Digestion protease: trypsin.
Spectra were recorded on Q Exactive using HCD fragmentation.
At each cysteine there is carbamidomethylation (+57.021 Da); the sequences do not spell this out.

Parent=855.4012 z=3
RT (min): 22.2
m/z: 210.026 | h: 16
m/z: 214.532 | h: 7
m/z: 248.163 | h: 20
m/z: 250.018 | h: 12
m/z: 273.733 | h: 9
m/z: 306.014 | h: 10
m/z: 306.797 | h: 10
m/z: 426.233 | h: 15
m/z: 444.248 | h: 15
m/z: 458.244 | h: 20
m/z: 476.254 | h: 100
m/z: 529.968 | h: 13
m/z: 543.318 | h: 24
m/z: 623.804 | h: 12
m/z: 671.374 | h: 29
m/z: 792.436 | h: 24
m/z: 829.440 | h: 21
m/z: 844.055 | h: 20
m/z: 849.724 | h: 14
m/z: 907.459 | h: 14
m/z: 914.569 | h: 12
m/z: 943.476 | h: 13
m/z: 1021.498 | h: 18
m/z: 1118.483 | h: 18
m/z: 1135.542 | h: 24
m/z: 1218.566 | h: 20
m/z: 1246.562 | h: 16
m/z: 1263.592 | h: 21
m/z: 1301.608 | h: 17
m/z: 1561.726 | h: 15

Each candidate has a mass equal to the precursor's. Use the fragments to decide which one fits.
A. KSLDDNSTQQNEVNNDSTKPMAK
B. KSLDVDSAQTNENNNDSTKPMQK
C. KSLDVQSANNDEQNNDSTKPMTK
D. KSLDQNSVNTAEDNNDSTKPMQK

The peptide is KSLDVQSANNDEQNNDSTKPMTK (C).

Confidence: very high, 99%
Marked peaks: {"476.254": "y4", "671.374": "b6", "792.436": "y7", "543.318": "b5", "1135.542": "y10", "829.440": "b8", "1263.592": "y11", "248.163": "y2", "1218.566": "y22++", "458.244": "y4-H2O", "1021.498": "y9", "1118.483": "y20++", "1301.608": "b12", "1246.562": "y11-NH3", "426.233": "b4-H2O", "444.248": "b4", "849.724": "precursor-NH3+++", "907.459": "y8", "943.476": "b9"}